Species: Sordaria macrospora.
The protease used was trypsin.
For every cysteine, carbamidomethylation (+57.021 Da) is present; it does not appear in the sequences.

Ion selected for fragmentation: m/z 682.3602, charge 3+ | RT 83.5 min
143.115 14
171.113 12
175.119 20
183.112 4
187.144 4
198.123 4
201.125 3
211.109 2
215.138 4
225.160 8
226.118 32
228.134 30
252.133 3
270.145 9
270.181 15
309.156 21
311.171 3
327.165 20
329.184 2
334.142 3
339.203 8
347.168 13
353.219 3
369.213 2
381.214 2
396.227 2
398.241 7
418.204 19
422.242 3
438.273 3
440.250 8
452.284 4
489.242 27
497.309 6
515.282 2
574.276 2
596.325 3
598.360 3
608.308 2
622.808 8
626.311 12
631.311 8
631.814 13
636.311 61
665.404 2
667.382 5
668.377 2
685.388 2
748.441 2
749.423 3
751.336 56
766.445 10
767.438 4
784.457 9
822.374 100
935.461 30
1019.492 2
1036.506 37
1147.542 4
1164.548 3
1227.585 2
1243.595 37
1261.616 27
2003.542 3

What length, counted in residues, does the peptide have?
20 residues in total.

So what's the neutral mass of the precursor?
From (m/z − 1.00728) × 3 we get 2044.059 Da.

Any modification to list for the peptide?
No, none.

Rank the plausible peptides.
GLVQVTSVPQTLADFAAGDR (prob. 99%)

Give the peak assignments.
143.115 = a2; 171.113 = b2; 175.119 = y1; 183.112 = internal VT-H2O; 187.144 = internal TL-CO; 198.123 = internal PQ-CO; 201.125 = internal VT; 215.138 = internal TL; 226.118 = internal PQ; 228.134 = internal VQ; 270.181 = b3; 309.156 = internal PQT-H2O; 311.171 = internal QVT-H2O; 327.165 = internal PQT; 329.184 = internal QVT; 334.142 = internal ADF; 347.168 = y3; 381.214 = b4-NH3; 398.241 = b4; 418.204 = y4; 440.250 = internal PQTL; 489.242 = y5; 497.309 = b5; 574.276 = y11-NH3 2+; 598.360 = b6; 626.311 = internal PQTLAD; 631.311 = y12 2+; 636.311 = y6; 667.382 = b7-H2O; 685.388 = b7; 751.336 = y7; 766.445 = b8-H2O; 784.457 = b8; 822.374 = y8; 935.461 = y9; 1036.506 = y10; 1147.542 = y11-NH3; 1261.616 = y12

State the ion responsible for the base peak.
The peak at m/z 822.374 is y8: the last 8 residues (ADFAAGDR), charge 1+.